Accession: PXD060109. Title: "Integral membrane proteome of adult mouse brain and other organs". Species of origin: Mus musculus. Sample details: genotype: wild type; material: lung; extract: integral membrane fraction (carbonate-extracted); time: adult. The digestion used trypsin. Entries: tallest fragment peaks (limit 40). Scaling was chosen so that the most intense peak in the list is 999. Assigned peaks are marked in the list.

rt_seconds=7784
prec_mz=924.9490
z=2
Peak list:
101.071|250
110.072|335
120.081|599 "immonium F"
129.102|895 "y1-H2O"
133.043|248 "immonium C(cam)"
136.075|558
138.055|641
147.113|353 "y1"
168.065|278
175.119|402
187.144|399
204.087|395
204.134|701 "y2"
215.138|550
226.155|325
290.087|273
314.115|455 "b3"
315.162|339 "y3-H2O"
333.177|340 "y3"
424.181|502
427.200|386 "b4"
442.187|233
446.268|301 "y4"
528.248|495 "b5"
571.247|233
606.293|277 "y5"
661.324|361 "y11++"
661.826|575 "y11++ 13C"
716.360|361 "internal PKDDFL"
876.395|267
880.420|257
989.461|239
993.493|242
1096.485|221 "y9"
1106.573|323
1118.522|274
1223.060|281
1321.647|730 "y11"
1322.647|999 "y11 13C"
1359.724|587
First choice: C[Pyro-carbamidomethyl]GILTPKDDFLC[Carbamidomethyl]LEGK (moderate)
Precursor neutral mass: 1847.883 Da